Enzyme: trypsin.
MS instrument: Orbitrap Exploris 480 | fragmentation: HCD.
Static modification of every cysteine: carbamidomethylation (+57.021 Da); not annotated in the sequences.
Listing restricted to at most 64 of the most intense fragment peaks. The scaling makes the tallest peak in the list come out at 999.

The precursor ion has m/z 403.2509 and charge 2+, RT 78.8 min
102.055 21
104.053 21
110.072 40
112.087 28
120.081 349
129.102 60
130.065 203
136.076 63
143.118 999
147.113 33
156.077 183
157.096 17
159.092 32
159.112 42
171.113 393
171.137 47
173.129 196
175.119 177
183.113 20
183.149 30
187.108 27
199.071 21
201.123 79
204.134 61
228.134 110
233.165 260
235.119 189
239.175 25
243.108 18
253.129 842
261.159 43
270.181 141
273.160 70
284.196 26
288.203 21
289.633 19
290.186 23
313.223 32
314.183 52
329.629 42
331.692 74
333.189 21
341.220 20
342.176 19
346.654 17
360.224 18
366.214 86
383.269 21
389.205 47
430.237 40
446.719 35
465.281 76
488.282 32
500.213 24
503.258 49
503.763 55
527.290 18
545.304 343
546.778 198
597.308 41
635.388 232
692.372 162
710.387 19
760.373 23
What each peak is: y1 (156.077) | y2 (253.129) | y3 (366.214) | y4 (465.281) | y6 (635.388) | b2 (171.113) | b3 (228.134) | b4 (341.220) | y2-H2O (235.119) | a2 (143.118) | a4 (313.223) | internal VG-CO (129.102) | internal VG (157.096) | internal VGL (270.181) | imm. H (110.072)
Peptide: AVGLVLPH (confidence 99%)
PTMs: none; Chemical formula: C38H64N10O9; Error: +1.8 ppm; Share of listed intensity explained: 51%; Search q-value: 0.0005; Observed mass: 804.487 Da; Peptide ends: one end was not made by the enzyme